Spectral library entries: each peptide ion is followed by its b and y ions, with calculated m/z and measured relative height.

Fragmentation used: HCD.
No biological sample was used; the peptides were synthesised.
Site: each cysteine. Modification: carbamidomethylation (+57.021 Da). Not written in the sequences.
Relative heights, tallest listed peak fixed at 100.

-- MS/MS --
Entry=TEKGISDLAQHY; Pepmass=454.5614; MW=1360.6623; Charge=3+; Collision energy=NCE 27
mass/charge	Abund	annotation
182.081	10.76	y_1
231.098	10.57	b_2
259.622	5.92	y_4 2+
308.669	3.16	b_6 2+
316.164	12.18	y_5 2+
319.140	62.65	y_2
359.193	3.90	b_3
366.182	15.77	b_7 2+
373.677	0.85	y_6 2+
416.214	8.44	b_4
422.724	1.82	b_8 2+
447.199	17.70	y_3
518.236	100.00	y_4
529.298	16.92	b_5
566.293	12.89	y_10 2+
616.330	5.81	b_6
630.815	5.33	y_11 2+
631.320	30.81	y_5
731.357	78.03	b_7
746.347	15.33	y_6
833.379	6.48	y_7
844.441	6.83	b_8
1003.484	2.29	y_9

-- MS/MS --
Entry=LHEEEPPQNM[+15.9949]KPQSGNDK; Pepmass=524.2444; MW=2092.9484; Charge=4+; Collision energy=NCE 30
mass/charge	Abund	annotation
147.113	7.27	y_1
251.150	20.87	b_2
262.140	2.74	y_2
319.643	5.23	b_5 2+
368.169	16.71	b_6 2+
373.177	5.39	y_7 2+
380.193	11.65	b_3
416.695	4.90	b_7 2+
433.204	3.08	y_4
437.225	6.95	y_8 2+
453.882	15.91	y_12 3+
480.725	2.63	b_8 2+
486.233	52.59	y_13 3+
509.235	16.77	b_4
510.743	11.15	y_9 2+
520.236	8.91	y_5
567.764	60.21	y_10 2+
615.276	5.58	y_16 3+
631.793	20.01	y_11 2+
638.278	100.00	b_5
680.320	63.62	y_12 2+
728.846	5.65	y_13 2+
735.331	25.59	b_6
745.348	33.45	y_7
873.442	6.15	y_8
1134.521	1.84	y_10

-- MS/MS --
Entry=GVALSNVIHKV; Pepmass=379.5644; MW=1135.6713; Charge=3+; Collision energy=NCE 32
mass/charge	Abund	annotation
118.086	12.22	y_1
157.097	44.36	b_2
228.134	9.60	b_3
246.181	53.22	y_2
383.240	100.00	y_3
398.737	16.92	y_7 2+
455.279	5.72	y_8 2+
496.324	37.40	y_4
595.393	21.40	y_5
709.436	19.71	y_6
796.468	73.58	y_7
909.552	6.78	y_8

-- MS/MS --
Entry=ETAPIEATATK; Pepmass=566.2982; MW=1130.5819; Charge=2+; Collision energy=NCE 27
mass/charge	Abund	annotation
147.113	1.61	y_1
231.098	5.02	b_2
248.160	2.37	y_2
302.135	2.47	b_3
319.198	2.46	y_3
367.208	0.64	y_7 2+
399.187	0.20	b_4
415.735	100.00	y_8 2+
420.245	5.13	y_4
451.253	17.20	y_9 2+
491.282	10.11	y_5
501.777	0.16	y_10 2+
512.271	1.02	b_5
620.325	25.02	y_6
641.314	0.12	b_6
733.409	10.47	y_7
830.462	47.34	y_8
901.499	12.52	y_9
1002.547	0.91	y_10

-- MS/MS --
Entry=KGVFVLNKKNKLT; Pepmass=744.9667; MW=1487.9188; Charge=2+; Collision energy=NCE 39
mass/charge	Abund	annotation
120.066	8.57	y_1
186.124	50.20	b_2
285.192	100.00	b_3
361.245	27.77	y_3
432.261	79.10	b_4
475.287	12.76	y_4
531.329	56.19	b_5
564.848	12.19	b_10 2+
603.382	16.60	y_5
628.896	11.88	b_11 2+
644.413	25.41	b_6
685.438	9.63	b_12 2+
731.477	15.67	y_6
758.456	15.07	b_7
845.520	19.00	y_7
886.551	18.90	b_8
958.604	18.18	y_8
1014.646	7.90	b_9
1057.673	8.73	y_9
1128.689	9.68	b_10
1204.741	8.89	y_10

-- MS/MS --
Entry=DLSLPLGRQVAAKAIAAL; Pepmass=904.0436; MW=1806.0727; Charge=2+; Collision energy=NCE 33
mass/charge	Abund	annotation
132.102	6.82	y_1
203.139	7.21	y_2
229.118	36.50	b_2
274.176	4.52	y_3
316.150	70.17	b_3
387.260	2.41	y_4
429.234	4.50	b_4
490.780	1.96	b_9 2+
540.314	2.22	b_10 2+
575.833	3.52	b_11 2+
586.392	4.98	y_6
611.351	3.69	b_12 2+
657.429	1.81	y_7
675.399	4.27	b_13 2+
689.930	9.36	y_14 2+
710.917	100.00	b_14 2+
767.459	18.57	b_15 2+
802.978	4.77	b_16 2+
838.496	1.77	b_17 2+
852.494	2.91	b_8
980.552	4.32	b_9
1079.621	15.97	b_10
1150.658	16.00	b_11
1168.716	3.28	y_12
1221.695	34.79	b_12
1349.790	8.51	b_13
1378.853	11.62	y_14
1420.827	2.67	b_14

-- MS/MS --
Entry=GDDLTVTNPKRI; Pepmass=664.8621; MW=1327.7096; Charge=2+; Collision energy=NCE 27
mass/charge	Abund	annotation
173.056	4.43	b_2
288.083	46.31	b_3
288.203	11.09	y_2
364.724	3.09	y_6 2+
401.167	13.81	b_4
414.259	6.54	y_7 2+
416.298	2.42	y_3
464.782	28.52	y_8 2+
502.214	27.37	b_5
513.351	42.46	y_4
521.324	32.25	y_9 2+
578.838	42.63	y_10 2+
599.315	25.24	b_11 2+
601.283	9.88	b_6
627.394	30.81	y_5
636.351	5.23	y_11 2+
702.330	5.61	b_7
728.441	100.00	y_6
816.373	2.97	b_8
827.510	66.80	y_7
928.557	78.56	y_8
1156.668	2.37	y_10

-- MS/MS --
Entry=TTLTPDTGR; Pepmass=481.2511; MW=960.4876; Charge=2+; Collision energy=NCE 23
mass/charge	Abund	annotation
203.103	46.31	b_2
273.138	15.50	y_5 2+
316.187	9.54	b_3
323.661	4.93	y_6 2+
333.188	6.41	y_3
380.203	6.78	y_7 2+
417.234	27.03	b_4
430.727	2.27	y_8 2+
448.215	4.03	y_4
545.268	100.00	y_5
629.314	3.39	b_6
646.315	50.88	y_6
759.400	55.18	y_7
860.447	2.23	y_8

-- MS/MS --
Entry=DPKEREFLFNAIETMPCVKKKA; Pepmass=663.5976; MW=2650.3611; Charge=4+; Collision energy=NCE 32
mass/charge	Abund	annotation
213.087	14.59	b_2
218.150	38.53	y_2
346.245	14.16	y_3
415.749	89.55	y_7 2+
474.340	7.00	y_4
481.270	16.39	y_8 2+
508.264	12.13	b_8 2+
531.794	18.81	y_9 2+
581.798	22.24	b_9 2+
596.315	30.76	y_10 2+
638.820	15.64	b_10 2+
652.857	27.69	y_11 2+
674.338	80.08	b_11 2+
688.375	25.95	y_12 2+
730.880	16.09	b_12 2+
745.397	12.95	y_13 2+
795.402	22.92	b_13 2+
830.492	100.00	y_7
845.925	18.88	b_14 2+
1191.622	9.51	y_10

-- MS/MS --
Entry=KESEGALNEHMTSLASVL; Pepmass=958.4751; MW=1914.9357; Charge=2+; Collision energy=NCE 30
mass/charge	Abund	annotation
132.102	2.82	y_1
231.170	10.61	y_2
258.145	11.68	b_2
345.177	6.74	b_3
474.219	7.80	b_4
531.241	3.32	b_5
548.257	27.81	b_10 2+
602.278	9.44	b_6
613.777	20.43	b_11 2+
664.301	29.47	b_12 2+
707.817	40.19	b_13 2+
715.362	13.26	b_7
764.359	36.08	b_14 2+
786.390	6.40	y_15 2+
799.878	54.59	b_15 2+
829.405	9.83	b_8
829.906	4.83	y_16 2+
843.394	42.14	b_16 2+
892.928	16.86	b_17 2+
958.503	100.00	y_9
1095.506	11.00	b_10
1226.547	7.85	b_11
1327.595	3.09	b_12

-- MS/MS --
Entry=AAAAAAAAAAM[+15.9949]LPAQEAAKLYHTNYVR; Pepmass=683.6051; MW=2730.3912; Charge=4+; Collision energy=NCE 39
mass/charge	Abund	annotation
143.081	62.50	b_2
175.119	100.00	y_1
214.119	91.46	b_3
285.156	46.02	b_4
356.193	30.37	b_5
427.230	19.46	b_6
498.267	12.62	b_7
569.304	13.34	b_8
640.341	19.54	b_9
652.341	21.61	y_5
789.400	23.17	y_6
832.431	14.59	y_14 2+
880.958	53.12	y_15 2+
952.464	22.03	y_7
1046.536	10.96	y_18 2+
1065.548	24.13	y_8
1193.643	12.01	y_9

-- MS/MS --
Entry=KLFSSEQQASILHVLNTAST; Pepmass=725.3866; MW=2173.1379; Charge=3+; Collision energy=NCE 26
mass/charge	Abund	annotation
120.066	84.86	y_1
207.098	100.00	y_2
474.743	17.13	b_8 2+
510.261	18.04	b_9 2+
606.309	11.26	y_6
666.862	35.28	b_12 2+
735.391	26.81	b_13 2+
784.925	20.95	b_14 2+
820.420	10.93	b_7
841.467	40.97	b_15 2+
898.489	31.84	b_16 2+
949.013	41.41	b_17 2+
984.531	55.81	b_18 2+
1028.047	15.42	b_19 2+
1332.716	13.20	b_12

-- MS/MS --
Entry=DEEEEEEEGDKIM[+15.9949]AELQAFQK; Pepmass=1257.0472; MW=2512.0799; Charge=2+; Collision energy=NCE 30
mass/charge	Abund	annotation
147.113	12.48	y_1
245.077	42.50	b_2
275.171	58.79	y_2
374.119	48.85	b_3
422.240	93.26	y_3
493.277	100.00	y_4
503.162	30.79	b_4
621.336	24.27	y_5
632.205	34.91	b_5
734.420	61.38	y_6
761.247	36.35	b_6
890.290	12.19	b_7
934.499	37.70	y_8
1081.535	40.62	y_9
1194.619	12.14	y_10